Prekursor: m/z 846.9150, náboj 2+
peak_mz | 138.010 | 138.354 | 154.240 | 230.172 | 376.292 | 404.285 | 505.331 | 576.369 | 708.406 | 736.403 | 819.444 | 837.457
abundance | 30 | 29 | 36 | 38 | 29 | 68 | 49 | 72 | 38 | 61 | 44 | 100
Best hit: (tmtpro)-VTAC(cam)TPSDGPGGGAAA
P(correct): 90%
Also possible: -
Modifications: a TMTpro tag on the N-terminus and carbamidomethylation on C4
Chemical formula: C63[13C]7H114N18[15N]2O26S
Theoretical neutral mass: 1691.8109 Da
Precursor mass error: +2.7 ppm
Share of listed intensity explained: 78%
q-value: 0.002
Protein match: Delta-type opioid receptor (Oprd1, P32300)
Species: Mus musculus
Stretches of unproven order: P6-A16
Fragment ions:
ion	m/z
b1	404.29
b2	505.33
b3	576.37
b4	736.40
b5	837.46
b5-H2O	819.44
a1	376.29
a4	708.41

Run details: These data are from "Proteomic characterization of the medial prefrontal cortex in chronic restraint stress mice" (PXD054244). Organism of origin: Mus musculus. Conditions of this sample: material: medial prefrontal cortex. Digestion: trypsin. Analysis was carried out on Orbitrap Fusion Lumos.